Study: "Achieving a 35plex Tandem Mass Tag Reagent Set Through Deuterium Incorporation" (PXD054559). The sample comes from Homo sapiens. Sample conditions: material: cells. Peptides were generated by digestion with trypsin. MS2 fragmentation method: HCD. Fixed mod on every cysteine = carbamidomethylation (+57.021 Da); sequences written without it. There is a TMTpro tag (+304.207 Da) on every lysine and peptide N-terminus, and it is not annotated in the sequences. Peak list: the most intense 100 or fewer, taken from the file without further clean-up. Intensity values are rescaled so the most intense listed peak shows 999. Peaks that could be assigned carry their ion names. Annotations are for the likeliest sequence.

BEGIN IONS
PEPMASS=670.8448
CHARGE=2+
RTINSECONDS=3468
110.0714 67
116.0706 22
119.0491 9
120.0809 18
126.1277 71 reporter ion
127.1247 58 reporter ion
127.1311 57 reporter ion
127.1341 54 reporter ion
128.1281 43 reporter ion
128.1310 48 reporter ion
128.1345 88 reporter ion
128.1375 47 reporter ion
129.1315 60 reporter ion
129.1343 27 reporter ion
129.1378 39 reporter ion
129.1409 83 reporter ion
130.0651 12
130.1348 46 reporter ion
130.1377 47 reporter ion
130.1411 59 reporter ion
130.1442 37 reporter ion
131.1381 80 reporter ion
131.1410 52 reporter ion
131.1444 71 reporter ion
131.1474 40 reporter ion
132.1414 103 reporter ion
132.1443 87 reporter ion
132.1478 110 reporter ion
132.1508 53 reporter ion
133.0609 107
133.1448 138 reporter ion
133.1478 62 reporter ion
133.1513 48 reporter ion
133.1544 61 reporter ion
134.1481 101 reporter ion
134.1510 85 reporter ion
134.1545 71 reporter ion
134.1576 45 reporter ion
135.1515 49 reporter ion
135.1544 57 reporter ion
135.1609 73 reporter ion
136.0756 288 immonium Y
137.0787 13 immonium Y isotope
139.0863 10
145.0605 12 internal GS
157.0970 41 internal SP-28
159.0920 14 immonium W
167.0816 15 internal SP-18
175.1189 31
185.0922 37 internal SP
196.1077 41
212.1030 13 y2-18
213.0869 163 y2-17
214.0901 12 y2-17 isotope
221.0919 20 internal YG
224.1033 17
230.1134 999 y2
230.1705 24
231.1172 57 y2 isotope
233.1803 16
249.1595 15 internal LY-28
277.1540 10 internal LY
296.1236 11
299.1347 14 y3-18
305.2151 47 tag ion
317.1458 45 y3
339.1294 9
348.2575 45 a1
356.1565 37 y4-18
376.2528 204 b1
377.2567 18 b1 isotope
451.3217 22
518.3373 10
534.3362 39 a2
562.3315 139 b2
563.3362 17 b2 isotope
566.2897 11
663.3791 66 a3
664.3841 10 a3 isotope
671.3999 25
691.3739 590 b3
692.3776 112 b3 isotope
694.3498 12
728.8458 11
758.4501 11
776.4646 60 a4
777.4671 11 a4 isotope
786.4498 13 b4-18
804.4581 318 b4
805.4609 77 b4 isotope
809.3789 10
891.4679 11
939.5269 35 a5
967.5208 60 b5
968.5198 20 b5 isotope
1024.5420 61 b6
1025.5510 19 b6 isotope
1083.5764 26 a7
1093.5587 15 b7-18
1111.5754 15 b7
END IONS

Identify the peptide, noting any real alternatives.
AWELYGSPN
Probability correct: 99%

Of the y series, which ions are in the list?
y2 and y3.